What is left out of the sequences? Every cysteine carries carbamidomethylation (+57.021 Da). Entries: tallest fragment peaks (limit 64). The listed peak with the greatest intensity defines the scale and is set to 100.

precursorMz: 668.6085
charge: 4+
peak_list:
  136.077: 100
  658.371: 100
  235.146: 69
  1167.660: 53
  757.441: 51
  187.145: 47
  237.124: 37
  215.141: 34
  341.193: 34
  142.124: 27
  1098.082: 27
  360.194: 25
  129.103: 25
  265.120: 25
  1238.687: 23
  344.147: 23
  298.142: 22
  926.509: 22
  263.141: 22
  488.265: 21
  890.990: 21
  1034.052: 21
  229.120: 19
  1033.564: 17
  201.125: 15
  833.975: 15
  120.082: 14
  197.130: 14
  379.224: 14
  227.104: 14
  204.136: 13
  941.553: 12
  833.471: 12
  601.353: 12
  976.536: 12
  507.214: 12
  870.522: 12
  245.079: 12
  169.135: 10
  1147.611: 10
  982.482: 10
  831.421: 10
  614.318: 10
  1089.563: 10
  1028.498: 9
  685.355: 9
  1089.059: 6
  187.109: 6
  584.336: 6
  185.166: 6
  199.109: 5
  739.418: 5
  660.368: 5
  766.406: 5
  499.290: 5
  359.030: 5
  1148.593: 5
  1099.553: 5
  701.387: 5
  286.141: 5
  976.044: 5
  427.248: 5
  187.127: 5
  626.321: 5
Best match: ITYVEDVADGLEKAPEALVGLFHGK - 99%
Modifications: none
Theoretical neutral mass: 2670.3905 Da
Mass error: +5.4 ppm
Bonds covered: 19 of 24
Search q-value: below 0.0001
Residues the ladder does not order: I1-T2, G10-L11, E12-K13, P15-E16, G24-K25
Peak annotations: 120.08 -> imm(F); 129.10 -> y_1-H2O; 136.08 -> imm(Y); 187.11 -> y_2-NH3; 187.15 -> a_2; 197.13 -> b_2-H2O; 199.11 -> internal-PE-CO; 201.13 -> y_5+++; 204.14 -> y_2; 215.14 -> b_2; 227.10 -> internal-PE; 229.12 -> internal-VE; 235.15 -> internal-YV-CO; 237.12 -> internal-TY-CO; 245.08 -> internal-ED; 263.14 -> internal-YV; 265.12 -> internal-TY; 286.14 -> internal-DVA; 298.14 -> internal-APE; 341.19 -> y_3; 344.15 -> internal-VED; 360.19 -> b_3-H2O; 379.22 -> y_7++; 427.25 -> y_8-NH3++; 488.27 -> y_4; 499.29 -> y_14+++; 507.21 -> internal-YVED; 584.34 -> y_11++; 601.35 -> y_5; 658.37 -> y_6; 739.42 -> y_14-H2O++; 757.44 -> y_7; 833.47 -> y_16++; 833.98 -> y_16++ isotope; 870.52 -> y_8; 890.99 -> y_17++; 926.51 -> y_18++; 941.55 -> y_9; 976.04 -> y_19++; 1033.56 -> y_20++; 1089.06 -> y_21-H2O++; 1089.56 -> y_21-NH3++; 1098.08 -> y_21++; 1147.61 -> y_22++; 1167.66 -> y_11; 1238.69 -> y_12

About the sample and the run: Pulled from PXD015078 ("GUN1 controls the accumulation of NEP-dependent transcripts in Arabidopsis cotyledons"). Sampled organism(s): Arabidopsis thaliana. Sample details: strain: Col-0; genotype: wild type; material: seedlings (cotyledons); treatment: lincomycin; time: 6 days after sowing; extract: soluble protein fraction. Proteolysis was carried out with trypsin. Acquired on Q Exactive.